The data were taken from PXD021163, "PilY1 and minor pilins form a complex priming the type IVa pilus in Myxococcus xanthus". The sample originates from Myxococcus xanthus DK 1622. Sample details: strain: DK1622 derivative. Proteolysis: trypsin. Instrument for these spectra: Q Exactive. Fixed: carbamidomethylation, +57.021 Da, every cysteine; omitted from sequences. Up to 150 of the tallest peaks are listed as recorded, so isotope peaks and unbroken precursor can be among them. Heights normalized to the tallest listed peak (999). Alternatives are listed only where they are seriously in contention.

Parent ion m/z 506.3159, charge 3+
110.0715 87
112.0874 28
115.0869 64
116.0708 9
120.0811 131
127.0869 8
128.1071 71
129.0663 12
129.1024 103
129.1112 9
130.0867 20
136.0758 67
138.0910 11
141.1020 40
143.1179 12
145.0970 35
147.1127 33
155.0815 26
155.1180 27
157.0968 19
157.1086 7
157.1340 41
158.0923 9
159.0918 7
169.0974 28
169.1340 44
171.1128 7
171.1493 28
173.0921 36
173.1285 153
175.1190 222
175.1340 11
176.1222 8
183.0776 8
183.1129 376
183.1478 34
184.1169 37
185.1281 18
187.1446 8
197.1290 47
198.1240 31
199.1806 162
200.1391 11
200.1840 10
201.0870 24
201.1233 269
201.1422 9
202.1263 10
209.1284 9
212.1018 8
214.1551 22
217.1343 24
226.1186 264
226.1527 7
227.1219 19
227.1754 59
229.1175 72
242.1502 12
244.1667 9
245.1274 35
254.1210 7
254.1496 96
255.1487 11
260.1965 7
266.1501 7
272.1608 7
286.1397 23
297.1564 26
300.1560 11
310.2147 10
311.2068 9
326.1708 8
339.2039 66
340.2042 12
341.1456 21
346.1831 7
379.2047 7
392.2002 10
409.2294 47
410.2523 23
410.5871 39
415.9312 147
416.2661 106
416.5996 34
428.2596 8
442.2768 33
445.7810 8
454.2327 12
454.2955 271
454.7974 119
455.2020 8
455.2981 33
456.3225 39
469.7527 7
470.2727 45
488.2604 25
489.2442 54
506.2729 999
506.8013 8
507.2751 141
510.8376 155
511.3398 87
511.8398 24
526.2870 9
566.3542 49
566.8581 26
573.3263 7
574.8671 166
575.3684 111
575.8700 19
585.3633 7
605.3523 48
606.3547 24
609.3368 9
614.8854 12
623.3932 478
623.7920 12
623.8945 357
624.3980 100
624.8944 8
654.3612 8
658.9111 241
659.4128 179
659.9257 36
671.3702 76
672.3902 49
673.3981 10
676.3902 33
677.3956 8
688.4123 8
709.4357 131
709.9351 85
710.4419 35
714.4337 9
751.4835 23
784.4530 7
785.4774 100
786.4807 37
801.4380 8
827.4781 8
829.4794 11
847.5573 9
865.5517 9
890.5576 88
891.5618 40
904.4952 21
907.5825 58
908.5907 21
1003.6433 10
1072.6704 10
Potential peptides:
1) VTAPQIPVLRPVAR (99%)
Formula: C69H121N21O17
Calculated mass: 1515.9249 Da
Intensity explained: 60%
Cleavages seen: 8 of 13
Protein's organism: Myxococcus xanthus
Residues the ladder does not order: P7-R10, P11-A13
Labelled peaks: immonium R-NH3 = 112.09 | int. AP-CO = 141.10 | int. VA-CO = 143.12 | int. TA-CO = 145.10 | int. TA-H2O = 155.08 | y(1)-H2O = 157.11 | y(1)-NH3 = 158.09 | int. AP = 169.10 | int. PV-CO = 169.13 | int. VA = 171.11 | int. TA = 173.09 | a(2) = 173.13 | y(1) = 175.12 | y(1) isotope = 176.12 | b(2)-H2O = 183.11 | b(2)-H2O isotope = 184.12 | int. PV = 197.13 | int. PQ-CO = 198.12 | b(2) = 201.12 | b(2) isotope = 202.13 | int. QI-CO = 214.16 | int. PQ = 226.12 | int. PQ isotope = 227.12 | int. QI = 242.15 | a(3) = 244.17 | b(3)-H2O = 254.15 | b(3) = 272.16 | int. APQ = 297.16 | int. IPV = 310.21 | int. PQI = 339.20 | int. PQI isotope = 340.20 | y(11)^3+ = 415.93 | y(11)^3+ isotope = 416.27 | y(11)^3+ 2nd isotope = 416.60 | y(4) = 442.28 | y(8)-NH3^2+ = 445.78 | y(8)^2+ = 454.30 | y(8)^2+ isotope = 454.80 | y(8)^2+ 2nd isotope = 455.30 | y(9)^2+ = 510.84 | y(9)^2+ isotope = 511.34 | y(9)^2+ 2nd isotope = 511.84 | y(10)-NH3^2+ = 566.35 | y(10)-NH3^2+ isotope = 566.86 | y(10)^2+ = 574.87 | y(10)^2+ isotope = 575.37 | y(10)^2+ 2nd isotope = 575.87 | y(11)-NH3^2+ = 614.89 | y(11)^2+ = 623.39 | y(11)^2+ isotope = 623.89 | y(11)^2+ 2nd isotope = 624.40 | y(11)^2+ 3rd isotope = 624.89 | y(12)^2+ = 658.91 | y(12)^2+ isotope = 659.41 | y(13)^2+ = 709.44 | y(13)^2+ isotope = 709.94 | y(13)^2+ 2nd isotope = 710.44 | y(8)-NH3 = 890.56 | y(8)-NH3 isotope = 891.56 | y(8) = 907.58 | y(8) isotope = 908.59 | y(9)-NH3 = 1003.64